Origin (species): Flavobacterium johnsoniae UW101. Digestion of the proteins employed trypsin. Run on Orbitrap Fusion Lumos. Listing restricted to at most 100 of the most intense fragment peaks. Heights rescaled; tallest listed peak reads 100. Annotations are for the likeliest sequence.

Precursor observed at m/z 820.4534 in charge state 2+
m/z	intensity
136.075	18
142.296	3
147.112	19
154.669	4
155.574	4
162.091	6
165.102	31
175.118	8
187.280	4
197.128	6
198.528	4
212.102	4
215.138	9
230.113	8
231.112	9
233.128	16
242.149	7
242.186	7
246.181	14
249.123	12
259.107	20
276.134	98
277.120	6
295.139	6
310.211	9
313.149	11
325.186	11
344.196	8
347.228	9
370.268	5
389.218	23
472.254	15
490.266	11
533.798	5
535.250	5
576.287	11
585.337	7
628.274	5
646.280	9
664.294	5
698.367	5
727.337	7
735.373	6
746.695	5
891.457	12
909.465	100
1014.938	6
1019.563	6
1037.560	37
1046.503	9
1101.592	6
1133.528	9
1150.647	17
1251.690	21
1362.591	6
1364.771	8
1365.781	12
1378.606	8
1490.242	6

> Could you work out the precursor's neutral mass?
The neutral mass is 1638.892 Da, from (m/z − 1.00728) × 2.

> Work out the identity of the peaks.
136.075 (imm(Y)); 147.112 (y1); 197.128 (int(LT-H2O)); 212.102 (int(PN)); 215.138 (int(LT)); 242.149 (int(QL)); 242.186 (int(LK)); 246.181 (y2); 259.107 (b2-NH3); 276.134 (b2); 295.139 (int(PNT-H2O)); 313.149 (int(PNT)); 347.228 (y3); 389.218 (b3); 472.254 (b4-H2O); 490.266 (b4); 585.337 (b5-H2O); 664.294 (int(PNTSYT)); 698.367 (y6); 891.457 (y8-H2O); 909.465 (y8); 1037.560 (y9); 1150.647 (y10); 1251.690 (y11); 1364.771 (y12); 1365.781 (y12 isotope)

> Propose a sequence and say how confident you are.
FQLTLKPNTSYTVK (confident)